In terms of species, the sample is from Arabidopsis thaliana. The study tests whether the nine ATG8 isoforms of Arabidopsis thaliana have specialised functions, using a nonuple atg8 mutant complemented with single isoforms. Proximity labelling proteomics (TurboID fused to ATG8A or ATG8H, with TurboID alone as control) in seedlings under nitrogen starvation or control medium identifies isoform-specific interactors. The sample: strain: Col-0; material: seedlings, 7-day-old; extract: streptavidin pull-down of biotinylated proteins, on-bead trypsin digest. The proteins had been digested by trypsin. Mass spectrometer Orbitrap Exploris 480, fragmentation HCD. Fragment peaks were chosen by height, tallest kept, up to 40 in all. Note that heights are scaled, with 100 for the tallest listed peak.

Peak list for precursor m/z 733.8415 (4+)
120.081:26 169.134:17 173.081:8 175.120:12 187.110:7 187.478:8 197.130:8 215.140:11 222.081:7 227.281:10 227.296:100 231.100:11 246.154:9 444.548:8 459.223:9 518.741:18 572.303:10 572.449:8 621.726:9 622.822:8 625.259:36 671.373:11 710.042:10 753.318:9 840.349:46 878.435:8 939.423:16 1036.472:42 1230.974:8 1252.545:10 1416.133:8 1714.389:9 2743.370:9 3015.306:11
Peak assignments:
840.349,y7
1036.472,y9
625.259,y5
120.081,F immonium
518.741,y9^2
169.134,internal PV-CO
939.423,y8
175.120,y1
231.100,internal TE
671.373,b7
572.303,b6
1252.545,y11
753.318,y6
459.223,b5
197.130,internal PV
187.110,b2
Leading candidate: VSNSALVSAFMTELETDTPVSQGDYDR
Certainty: 0.90
Calculated mass: 2931.3444 Da
Precursor error: -2.6 ppm
Matched intensity: 54%
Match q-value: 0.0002
Measured neutral mass: 2931.337 Da
Order not fixed by the main ion series: V1-S2, N3-A5, S8-T16, D17-T18, G23-D26